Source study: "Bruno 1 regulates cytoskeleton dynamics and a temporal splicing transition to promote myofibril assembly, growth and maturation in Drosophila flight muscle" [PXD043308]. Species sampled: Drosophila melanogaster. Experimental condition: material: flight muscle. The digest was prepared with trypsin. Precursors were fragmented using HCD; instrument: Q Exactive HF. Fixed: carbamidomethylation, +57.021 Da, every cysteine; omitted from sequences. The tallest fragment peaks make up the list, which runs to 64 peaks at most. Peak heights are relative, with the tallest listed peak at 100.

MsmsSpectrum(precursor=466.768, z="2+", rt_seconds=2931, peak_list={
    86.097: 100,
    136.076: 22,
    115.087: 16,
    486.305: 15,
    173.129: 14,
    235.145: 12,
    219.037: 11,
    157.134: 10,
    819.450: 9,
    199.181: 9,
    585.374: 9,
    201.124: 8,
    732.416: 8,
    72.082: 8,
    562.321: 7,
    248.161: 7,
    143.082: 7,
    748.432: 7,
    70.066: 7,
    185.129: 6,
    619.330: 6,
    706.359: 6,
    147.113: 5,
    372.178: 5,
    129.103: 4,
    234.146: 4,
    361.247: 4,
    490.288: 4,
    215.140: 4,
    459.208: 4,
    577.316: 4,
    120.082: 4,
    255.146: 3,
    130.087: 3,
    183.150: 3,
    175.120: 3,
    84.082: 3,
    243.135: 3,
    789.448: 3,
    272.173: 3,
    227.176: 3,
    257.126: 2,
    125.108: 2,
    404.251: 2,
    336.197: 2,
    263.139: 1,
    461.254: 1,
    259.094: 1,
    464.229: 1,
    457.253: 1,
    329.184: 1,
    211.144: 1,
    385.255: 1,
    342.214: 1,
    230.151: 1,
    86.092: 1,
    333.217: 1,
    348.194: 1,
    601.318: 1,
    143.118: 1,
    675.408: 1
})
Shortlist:
* LSLEEITK (prob. 99%)
PTMs: none
Share of listed intensity explained: 49%
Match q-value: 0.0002
Source protein: Glycine--tRNA ligase (GlyRS, Q9VUK8)
Protein positions: 554-561
Organism: Drosophila melanogaster
Residues the ladder does not order: none
Assignments: 84.08 (immonium K-17), 86.10 (immonium L/I), 129.10 (y1-18), 130.09 (y1-17), 147.11 (y1), 173.13 (a2), 201.12 (b2), 215.14 (IT internal), 230.15 (y2-18), 243.14 (LE internal), 248.16 (y2), 259.09 (EE internal), 361.25 (y3), 372.18 (LEE internal), 459.21 (SLEE internal), 490.29 (y4), 601.32 (y5-18), 619.33 (y5), 732.42 (y6), 819.45 (y7)
Looks chimeric with: LAYVTLPR (2+, m/z 466.78): 175.12 (y1), 185.13 (b2), 272.17 (y2), 348.19 (b3), 385.26 (y3), 486.31 (y4), 585.37 (y5), 748.43 (y6)